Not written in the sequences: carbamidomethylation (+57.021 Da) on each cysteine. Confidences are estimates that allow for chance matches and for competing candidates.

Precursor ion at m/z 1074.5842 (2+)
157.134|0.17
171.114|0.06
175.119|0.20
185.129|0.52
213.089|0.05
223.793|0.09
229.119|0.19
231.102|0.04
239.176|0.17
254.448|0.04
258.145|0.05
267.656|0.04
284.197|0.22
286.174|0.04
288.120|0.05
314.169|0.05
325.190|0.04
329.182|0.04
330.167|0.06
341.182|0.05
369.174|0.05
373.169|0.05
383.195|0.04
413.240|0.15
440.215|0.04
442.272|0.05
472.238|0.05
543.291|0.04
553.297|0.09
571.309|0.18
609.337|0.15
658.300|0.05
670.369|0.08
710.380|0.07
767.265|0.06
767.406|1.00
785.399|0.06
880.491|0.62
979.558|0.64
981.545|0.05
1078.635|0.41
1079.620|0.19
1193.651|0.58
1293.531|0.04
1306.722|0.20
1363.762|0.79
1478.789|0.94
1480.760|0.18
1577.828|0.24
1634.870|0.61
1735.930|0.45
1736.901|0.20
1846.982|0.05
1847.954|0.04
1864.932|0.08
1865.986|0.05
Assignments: 175.119 [y1 +R], 609.337 [y5], 710.380 [y6 +T], 767.406 [y7 +G], 880.491 [y8 +I], 979.558 [y9 +V], 1078.635 [y10 +V], 1193.651 [y11 +D], 1306.722 [y12 +L], 1363.762 [y13 +G], 1478.789 [y14 +D], 1634.870 [y16 +GV], 1735.930 [y17 +T], 185.129 [b2 +LA], 284.197 [b3 +V], 413.240 [b4 +E], 571.309 [b6 +TG], 670.369 [b7 +V], 785.399 [b8 +D], 1846.982 [y18-H2O], 1847.954 [y18-NH3], 553.297 [b6-H2O], 157.134 [a2], 171.114 [int(AV)], 229.119 [int(VE)], 258.145 [int(TGV)], 288.120 [int(ETG)], 314.169 [int(DVV)], 330.167 [int(VET)], 373.169 [int(TGVD)]
Candidates:
  LAVETGVDGLDVVIGTSSFLR (very strong)
Modified residues: none
Calculated mass: 2147.1474 Da
Precursor error: +3.0 ppm
Share of listed intensity explained: 81%
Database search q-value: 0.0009
Residues whose order the peaks leave open: L1-A2, S17-L20

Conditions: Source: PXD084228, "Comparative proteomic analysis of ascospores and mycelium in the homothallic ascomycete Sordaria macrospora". Sample from Sordaria macrospora. The protein sample was treated with trypsin for digestion. Acquisition details: instrument Q Exactive HF, fragmentation HCD.